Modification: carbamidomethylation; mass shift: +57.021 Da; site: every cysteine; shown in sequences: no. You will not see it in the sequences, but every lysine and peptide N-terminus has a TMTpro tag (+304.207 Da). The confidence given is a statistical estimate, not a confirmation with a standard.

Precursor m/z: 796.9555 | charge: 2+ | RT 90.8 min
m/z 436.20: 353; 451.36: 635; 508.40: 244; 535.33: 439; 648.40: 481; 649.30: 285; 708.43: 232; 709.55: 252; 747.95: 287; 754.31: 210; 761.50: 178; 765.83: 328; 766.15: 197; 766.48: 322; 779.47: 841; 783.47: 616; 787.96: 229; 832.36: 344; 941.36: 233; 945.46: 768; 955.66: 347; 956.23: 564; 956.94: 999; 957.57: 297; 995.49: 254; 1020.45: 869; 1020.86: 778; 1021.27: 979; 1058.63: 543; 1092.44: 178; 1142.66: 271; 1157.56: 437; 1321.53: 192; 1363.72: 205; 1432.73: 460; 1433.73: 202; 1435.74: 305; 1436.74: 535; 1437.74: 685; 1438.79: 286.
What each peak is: 436.20 b1, 451.36 y1, 535.33 b2, 648.40 b3, 787.96 precursor-H2O++, 945.46 y5, 995.49 b6, 1058.63 y6, 1142.66 b7, 1157.56 y7
Proposed sequence: MVISEMFK (99%)
PTMs: only the fixed ones
Monoisotopic mass: 1591.8963 Da
Error: +0.1 ppm
Share of listed intensity explained: 26%
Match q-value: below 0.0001
From protein: Putative lipoprotein (KY5_5078, A0A291QF03)
Position in protein: 292-299
Measured neutral mass: 1591.896 Da

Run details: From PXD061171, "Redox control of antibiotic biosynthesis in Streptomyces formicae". Species: Streptomyces formicae. Protease for the digest: trypsin. The fragmentation method was CID, and the measurements were made on Orbitrap Eclipse. Fragment tolerance: 0.5 m/z.